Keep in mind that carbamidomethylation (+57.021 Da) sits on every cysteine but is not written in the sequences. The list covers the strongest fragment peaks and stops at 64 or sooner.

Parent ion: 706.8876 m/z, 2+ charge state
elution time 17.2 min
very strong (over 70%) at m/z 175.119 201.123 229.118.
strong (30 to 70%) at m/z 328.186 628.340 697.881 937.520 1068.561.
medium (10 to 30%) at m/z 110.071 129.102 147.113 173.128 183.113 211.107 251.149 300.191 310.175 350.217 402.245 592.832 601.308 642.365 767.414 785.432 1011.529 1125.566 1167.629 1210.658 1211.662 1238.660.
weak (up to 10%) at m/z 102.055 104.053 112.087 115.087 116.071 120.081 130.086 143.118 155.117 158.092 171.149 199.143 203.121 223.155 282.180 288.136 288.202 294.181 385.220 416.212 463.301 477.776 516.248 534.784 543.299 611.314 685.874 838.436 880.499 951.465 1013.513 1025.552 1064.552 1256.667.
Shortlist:
- EVVMGIRPENIR [high, 99%]
Formula: C60H105N19O18S
Error: +0.1 ppm
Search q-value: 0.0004
Organism: Acetivibrio thermocellus
Fragment matches: 175.12 -> y1 | 288.20 -> y2 | 402.25 -> y3 | 628.34 -> y5 | 477.78 -> y8²⁺ | 543.30 -> y9²⁺ | 592.83 -> y10²⁺ | 642.37 -> y11²⁺ | 229.12 -> b2 | 328.19 -> b3 | 516.25 -> b5 | 785.43 -> b7 | 1011.53 -> b9 | 1125.57 -> b10 | 1238.66 -> b11 | 158.09 -> y1-NH3 | 385.22 -> y3-NH3 | 880.50 -> y7-NH3 | 937.52 -> y8-NH3 | 1068.56 -> y9-NH3 | 534.78 -> y9-NH3²⁺ | 1167.63 -> y10-NH3 | 211.11 -> b2-H2O | 310.18 -> b3-H2O | 767.41 -> b7-H2O | 102.06 -> a1 | 201.12 -> a2 | 300.19 -> a3 | 1210.66 -> a11 | 697.88 -> precursor-H2O²⁺ | 171.15 -> VV-CO internal | 199.14 -> VV internal | 288.14 -> VMG internal | 104.05 -> Imm-M | 112.09 -> Imm-R-NH3 | 1211.66 -> a11 M+1

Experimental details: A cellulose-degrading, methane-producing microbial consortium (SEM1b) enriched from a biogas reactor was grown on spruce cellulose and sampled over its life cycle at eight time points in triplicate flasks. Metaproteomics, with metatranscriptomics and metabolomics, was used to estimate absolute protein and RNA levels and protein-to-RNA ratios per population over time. Conditions of this sample: organism: SEM1b microbial consortium (Ruminiclostridium thermocellum, Coprothermobacter proteolyticus, Methanothermobacter thermautotrophicus and others); material: cells from culture; medium: spruce cellulose medium; time: 13 h. Digestion was done with trypsin. Mass spectrometer: Q Exactive. Fragmentation method: HCD.